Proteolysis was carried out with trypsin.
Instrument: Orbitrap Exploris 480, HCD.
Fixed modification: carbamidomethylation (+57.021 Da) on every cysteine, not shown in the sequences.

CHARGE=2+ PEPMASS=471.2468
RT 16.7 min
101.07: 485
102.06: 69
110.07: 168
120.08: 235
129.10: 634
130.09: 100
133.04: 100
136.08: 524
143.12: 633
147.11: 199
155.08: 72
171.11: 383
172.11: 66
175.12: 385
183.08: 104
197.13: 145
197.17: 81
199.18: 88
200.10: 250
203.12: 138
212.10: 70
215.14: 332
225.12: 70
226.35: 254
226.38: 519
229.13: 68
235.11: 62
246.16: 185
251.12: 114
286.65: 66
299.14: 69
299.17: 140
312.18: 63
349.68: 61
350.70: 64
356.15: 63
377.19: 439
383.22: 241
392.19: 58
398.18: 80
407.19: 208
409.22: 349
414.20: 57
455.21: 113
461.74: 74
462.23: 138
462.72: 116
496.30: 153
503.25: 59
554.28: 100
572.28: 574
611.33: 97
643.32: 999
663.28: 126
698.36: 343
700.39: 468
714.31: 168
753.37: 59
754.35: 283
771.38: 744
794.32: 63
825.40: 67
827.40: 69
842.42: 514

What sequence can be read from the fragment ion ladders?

For precursor m/z 471.2468 and charge 2+: neutral mass 940.479 Da.

y ions: C-terminus first, starting mass water plus a proton (19.018):
y1 175.12: +156.10 = R
y2 246.16: +71.04 = A
y3 409.22: +163.06 = Y
y4 572.28: +163.06 = Y
y5 643.32: +71.04 = A
y6 771.38: +128.06 = Q
y7 842.42: +71.04 = A
Going from the last y ion to the whole peptide (MH+): 99.07 = V

The b ions, taken from the N-terminus, build up from a proton (1.007):
b2 171.11: +170.10 = a gap that fits A + V, or G + L/I (order open)
b3 299.17: +128.06 = Q

The peptide VAQAYYAR is the match, with a theoretical mass of 940.477 Da.

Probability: 0.99
Annotated peaks:
mz,ion
643.32,y5+
771.38,y6+
143.12,a2+
572.28,y4+
136.08,Imm-Y
842.42,y7+
101.07,Imm-Q
175.12,y1+
171.11,b2+
409.22,y3+
754.35,y6-NH3+
200.10,int. AQ
246.16,y2+
299.17,b3+
229.13,y2-NH3+
172.11,int. AQ-CO
286.65,y4++
235.11,int. AY
392.19,y3-NH3+